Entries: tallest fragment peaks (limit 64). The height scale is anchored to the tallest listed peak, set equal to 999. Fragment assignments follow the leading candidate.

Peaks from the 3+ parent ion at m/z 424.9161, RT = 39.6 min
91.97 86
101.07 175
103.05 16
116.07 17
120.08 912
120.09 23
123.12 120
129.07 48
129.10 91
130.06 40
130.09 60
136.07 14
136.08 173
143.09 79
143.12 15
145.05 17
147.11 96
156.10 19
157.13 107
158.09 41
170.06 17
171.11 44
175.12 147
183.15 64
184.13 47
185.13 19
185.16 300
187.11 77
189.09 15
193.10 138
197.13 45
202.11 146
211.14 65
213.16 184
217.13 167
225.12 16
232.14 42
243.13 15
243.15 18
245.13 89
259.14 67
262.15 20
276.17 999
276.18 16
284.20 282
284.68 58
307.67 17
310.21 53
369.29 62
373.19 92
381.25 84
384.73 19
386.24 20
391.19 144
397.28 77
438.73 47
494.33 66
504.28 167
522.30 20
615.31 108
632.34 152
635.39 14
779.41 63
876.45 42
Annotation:
175.12 y(1) +R
276.17 y(2) +T
391.19 y(3) +D
504.28 y(4) +L
632.34 y(5) +Q
779.41 y(6) +F
876.45 y(7) +P
438.73 y(7)++
213.16 b(2) +LV
284.20 b(3) +A
397.28 b(4) +L
494.33 b(5) +P
158.09 y(1)-NH3
259.14 y(2)-NH3
373.19 y(3)-H2O
615.31 y(5)-NH3
307.67 y(5)-H2O++
185.16 a(2)
369.29 a(4)
143.12 VA-CO internal
157.13 AL-CO internal
171.11 VA internal
183.15 LP-CO internal
185.13 AL internal
211.14 LP internal
217.13 PF-CO internal
245.13 PF internal
381.25 VALP internal
101.07 imm(Q)
120.08 imm(F)
Putative peptide: LVALPFQLDTR - very high, 99%
Modified residues: none | Chemical formula: C59H97N15O16 | Calculated mass: 1271.7238 Da | Error: +2.1 ppm | Matched intensity: 74% | Order taken from the database: L1-V2

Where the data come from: Protein cleavage by trypsin. Instrument: Q Exactive (fragmentation by HCD).